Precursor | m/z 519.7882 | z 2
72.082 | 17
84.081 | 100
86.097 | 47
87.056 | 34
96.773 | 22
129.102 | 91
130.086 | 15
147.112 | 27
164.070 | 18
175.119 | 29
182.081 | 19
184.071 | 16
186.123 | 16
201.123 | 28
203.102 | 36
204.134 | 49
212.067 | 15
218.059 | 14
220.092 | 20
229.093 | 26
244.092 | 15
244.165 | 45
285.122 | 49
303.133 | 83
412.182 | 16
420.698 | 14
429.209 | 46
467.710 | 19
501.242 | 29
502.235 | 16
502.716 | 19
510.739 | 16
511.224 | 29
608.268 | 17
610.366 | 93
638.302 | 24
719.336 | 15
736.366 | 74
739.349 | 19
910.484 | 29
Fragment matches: 84.081 (immonium K-NH3) | 86.097 (immonium L/I) | 175.119 (y1) | 186.123 (b2) | 412.182 (b4-NH3) | 429.209 (b4) | 610.366 (y5)
Potential peptides:
- KGQDPIQPR, probability 0.98
Modified residues: none | Chemical formula: C44H75N15O14 | Error: +0.1 ppm | Share of listed intensity explained: 27% | Bonds covered: 3 of 8 | Measured neutral mass: 1037.562 Da

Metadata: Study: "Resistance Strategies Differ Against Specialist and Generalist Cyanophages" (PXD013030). Proteins extracted in 2% SDC with sonication, reduced, alkylated and digested twice with trypsin, desalted on C18 tips; label-free reverse-phase nanoLC (180 min gradient) on a Q Exactive Plus, positive mode, top-10 HCD. Sample conditions: organism: Synechococcus; treatment: cyanophage infection. Enzymatic digestion was performed using trypsin. The peptide ions were fragmented by HCD.